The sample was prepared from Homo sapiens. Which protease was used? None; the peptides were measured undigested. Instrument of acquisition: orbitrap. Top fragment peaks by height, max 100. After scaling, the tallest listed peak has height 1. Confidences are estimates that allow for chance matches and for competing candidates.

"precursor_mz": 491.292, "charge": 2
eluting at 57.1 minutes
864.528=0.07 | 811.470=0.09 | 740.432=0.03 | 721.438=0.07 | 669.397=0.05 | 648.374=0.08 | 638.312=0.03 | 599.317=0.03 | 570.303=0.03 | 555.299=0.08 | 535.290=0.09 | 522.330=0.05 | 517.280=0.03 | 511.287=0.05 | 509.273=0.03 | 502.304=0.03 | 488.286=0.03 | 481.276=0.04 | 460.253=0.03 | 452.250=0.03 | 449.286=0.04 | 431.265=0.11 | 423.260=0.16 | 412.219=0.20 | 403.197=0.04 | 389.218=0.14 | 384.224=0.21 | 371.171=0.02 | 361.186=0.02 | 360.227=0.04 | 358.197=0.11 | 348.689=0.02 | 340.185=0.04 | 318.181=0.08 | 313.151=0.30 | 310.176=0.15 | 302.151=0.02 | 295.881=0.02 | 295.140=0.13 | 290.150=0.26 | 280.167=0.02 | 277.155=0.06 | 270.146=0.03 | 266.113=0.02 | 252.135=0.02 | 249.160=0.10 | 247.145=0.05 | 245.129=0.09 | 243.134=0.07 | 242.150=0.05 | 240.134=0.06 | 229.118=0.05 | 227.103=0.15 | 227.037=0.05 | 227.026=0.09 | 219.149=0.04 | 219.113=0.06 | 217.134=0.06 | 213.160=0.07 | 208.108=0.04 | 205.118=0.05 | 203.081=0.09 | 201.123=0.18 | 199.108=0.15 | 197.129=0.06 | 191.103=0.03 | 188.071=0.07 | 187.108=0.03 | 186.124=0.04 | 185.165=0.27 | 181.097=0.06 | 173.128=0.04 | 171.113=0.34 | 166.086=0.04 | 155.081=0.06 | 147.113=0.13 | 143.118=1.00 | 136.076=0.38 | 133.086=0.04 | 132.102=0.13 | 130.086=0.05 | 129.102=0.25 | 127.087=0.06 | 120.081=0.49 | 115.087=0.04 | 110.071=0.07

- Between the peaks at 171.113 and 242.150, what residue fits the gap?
  Gap of 71.037 observed, consistent with residue mass 71.037 for alanine (A).

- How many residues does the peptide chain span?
  The peptide has 9 residues.

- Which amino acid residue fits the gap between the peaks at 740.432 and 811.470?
  The spacing of 71.038 matches alanine (A), whose residue mass is 71.037.

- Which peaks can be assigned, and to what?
  - y1 +K, 147.113
- y2 +Y, 310.176
- y3 +L, 423.260
- y4 +V, 522.330
- y5 +F, 669.397
- y6 +A, 740.432
- y7 +A, 811.470
- b2 +AV, 171.113
- b3 +A, 242.150
- b5 +AF, 460.253
- y1-H2O, 129.102
- y1-NH3, 130.086
- a2, 143.118
- int(AAF), 290.150
- int(AFV), 318.181
- int(FVL), 360.227
- int(VAAF), 389.218
- int(AFVL), 431.265
- imm F, 120.081
- imm Y, 136.076

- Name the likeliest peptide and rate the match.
  AVAAFVLYK, 0.99

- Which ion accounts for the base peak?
  Ion: a2. m/z: 143.118. Corresponds to the first 2 residues (AV), charge 1+, minus CO.

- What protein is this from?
  Coiled-coil domain-containing protein 107 (CCDC107, Q8WV48), residues 75 to 83.